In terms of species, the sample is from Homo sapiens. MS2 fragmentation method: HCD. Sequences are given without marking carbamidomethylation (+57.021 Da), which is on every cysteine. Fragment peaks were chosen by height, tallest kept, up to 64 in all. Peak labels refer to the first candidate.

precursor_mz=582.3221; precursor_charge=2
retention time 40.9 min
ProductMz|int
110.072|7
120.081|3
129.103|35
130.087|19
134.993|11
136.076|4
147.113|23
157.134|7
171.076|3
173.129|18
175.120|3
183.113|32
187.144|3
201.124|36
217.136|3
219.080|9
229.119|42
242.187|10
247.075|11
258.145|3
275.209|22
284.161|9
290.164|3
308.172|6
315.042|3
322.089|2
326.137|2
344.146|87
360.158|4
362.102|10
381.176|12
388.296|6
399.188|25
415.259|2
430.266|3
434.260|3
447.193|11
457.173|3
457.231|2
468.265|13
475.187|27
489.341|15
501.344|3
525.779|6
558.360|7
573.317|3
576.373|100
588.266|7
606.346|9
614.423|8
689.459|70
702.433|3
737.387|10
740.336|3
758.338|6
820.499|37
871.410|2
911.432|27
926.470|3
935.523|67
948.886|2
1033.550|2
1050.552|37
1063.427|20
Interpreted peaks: y1-H2O 129.103, y1-NH3 130.087, y1 147.113, a2 201.124, internal DM-CO 219.080, b2 229.119, internal LK 242.187, internal DM 247.075, y2 275.209, b3-H2O 326.137, b3 344.146, internal DMI 360.158, internal DDM 362.102, y3 388.296, internal ISTL 415.259, internal STLK 430.266, a4 447.193, b4-H2O 457.173, y8^2 468.265, b4 475.187, y4 489.341, y9^2 525.779, y5-H2O 558.360, parent-H2O^2 573.317, y5 576.373, b5 588.266, y6 689.459, b7-H2O 758.338, y7 820.499, y8 935.523, y9 1050.552
Best candidate: LDDMISTLKK
Certainty: 99%
Mods: none
Monoisotopic mass: 1162.6268 Da
Share of listed intensity explained: 74%
Source protein: T-complex protein 1 subunit gamma (CCT3, P49368)
Location: 130-139